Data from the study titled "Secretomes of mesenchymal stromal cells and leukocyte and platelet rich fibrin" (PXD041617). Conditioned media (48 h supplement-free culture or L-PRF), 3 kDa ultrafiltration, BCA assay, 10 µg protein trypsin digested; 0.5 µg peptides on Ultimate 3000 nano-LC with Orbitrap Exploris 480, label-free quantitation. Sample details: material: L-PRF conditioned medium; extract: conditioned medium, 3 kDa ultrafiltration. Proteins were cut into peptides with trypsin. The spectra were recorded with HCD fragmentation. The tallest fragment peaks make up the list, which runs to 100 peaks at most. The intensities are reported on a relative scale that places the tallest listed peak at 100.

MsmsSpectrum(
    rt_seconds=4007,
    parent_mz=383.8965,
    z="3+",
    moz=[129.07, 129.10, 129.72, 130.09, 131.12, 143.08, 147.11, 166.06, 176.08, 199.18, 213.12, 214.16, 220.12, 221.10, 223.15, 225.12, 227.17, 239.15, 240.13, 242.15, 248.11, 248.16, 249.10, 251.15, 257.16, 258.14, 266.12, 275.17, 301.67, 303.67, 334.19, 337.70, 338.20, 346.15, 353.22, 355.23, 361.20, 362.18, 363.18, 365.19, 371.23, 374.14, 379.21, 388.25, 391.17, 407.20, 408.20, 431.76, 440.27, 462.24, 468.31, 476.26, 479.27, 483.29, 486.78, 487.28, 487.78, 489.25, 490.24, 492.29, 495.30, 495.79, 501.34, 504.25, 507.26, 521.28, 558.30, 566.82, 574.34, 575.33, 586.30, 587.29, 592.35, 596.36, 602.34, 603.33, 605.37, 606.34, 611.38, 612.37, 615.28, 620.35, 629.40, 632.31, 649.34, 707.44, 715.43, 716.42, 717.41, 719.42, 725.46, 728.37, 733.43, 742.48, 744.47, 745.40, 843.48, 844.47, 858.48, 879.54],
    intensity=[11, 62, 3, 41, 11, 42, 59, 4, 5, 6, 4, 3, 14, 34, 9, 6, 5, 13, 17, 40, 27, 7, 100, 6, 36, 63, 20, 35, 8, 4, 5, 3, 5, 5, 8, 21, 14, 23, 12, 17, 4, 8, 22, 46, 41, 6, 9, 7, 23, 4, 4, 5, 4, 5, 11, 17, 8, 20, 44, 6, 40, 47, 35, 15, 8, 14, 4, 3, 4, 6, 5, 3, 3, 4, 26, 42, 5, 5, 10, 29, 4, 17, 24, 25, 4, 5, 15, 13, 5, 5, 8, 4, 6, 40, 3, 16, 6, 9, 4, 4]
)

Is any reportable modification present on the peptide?
Yes, the peptide carries carbamylation on the N-terminus.

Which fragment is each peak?
147.11: y1 +K, 275.17: y2 +Q, 388.25: y3 +L, 501.34: y4 +L, 629.40: y5 +Q, 742.48: y6 +I, 879.54: y7 +H, 440.27: y7²⁺, 143.08: b1 +(+43.01)-V, 408.20: b3 +QH, 521.28: b4 +I, 649.34: b5 +Q, 129.10: y1-H2O, 130.09: y1-NH3, 257.16: y2-H2O, 258.14: y2-NH3, 371.23: y3-NH3, 612.37: y5-NH3, 725.46: y6-NH3, 431.76: y7-NH3²⁺, 495.79: y8-NH3²⁺, 391.17: b3-NH3, 504.25: b4-NH3, 632.31: b5-NH3, 745.40: b6-NH3, 858.48: b7-NH3, 355.23: int IQL, 379.21: int QHI, 468.31: int IQLL, 483.29: int QLLQ, 492.29: int HIQL, 507.26: int QHIQ

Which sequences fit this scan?
(+43.01)-VQHIQLLQK
P(correct): 85%
Other candidates: something unlisted (confidence 15%)

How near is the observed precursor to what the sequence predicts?
Calculation gives m/z 383.8961, hence an error of +0.9 ppm.